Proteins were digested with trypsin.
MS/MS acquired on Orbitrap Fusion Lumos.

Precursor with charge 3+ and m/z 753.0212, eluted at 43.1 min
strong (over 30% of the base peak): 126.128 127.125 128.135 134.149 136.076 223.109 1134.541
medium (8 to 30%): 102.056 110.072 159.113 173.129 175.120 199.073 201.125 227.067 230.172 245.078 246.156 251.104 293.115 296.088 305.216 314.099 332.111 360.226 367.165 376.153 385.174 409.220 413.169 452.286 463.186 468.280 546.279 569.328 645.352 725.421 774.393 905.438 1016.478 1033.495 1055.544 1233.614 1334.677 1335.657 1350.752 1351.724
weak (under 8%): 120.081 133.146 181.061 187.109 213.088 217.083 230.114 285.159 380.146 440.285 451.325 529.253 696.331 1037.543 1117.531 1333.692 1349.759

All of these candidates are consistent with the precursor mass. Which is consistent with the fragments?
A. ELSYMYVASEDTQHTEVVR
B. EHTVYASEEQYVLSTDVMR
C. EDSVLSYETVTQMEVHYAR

Candidate C.

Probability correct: 0.99
Assigned peaks: [(102.06, "a1"), (110.07, "imm H"), (136.08, "imm Y"), (175.12, "y1"), (217.08, "a2"), (227.07, "b2-H2O"), (245.08, "b2"), (246.16, "y2"), (314.10, "b3-H2O"), (332.11, "b3"), (380.15, "int SYE"), (409.22, "y3"), (413.17, "b4-H2O"), (529.25, "y4-NH3"), (546.28, "y4"), (645.35, "y5"), (774.39, "y6"), (905.44, "y7"), (1016.48, "y8-NH3"), (1033.50, "y8"), (1117.53, "y9-NH3"), (1134.54, "y9"), (1233.61, "y10"), (1334.68, "y11")]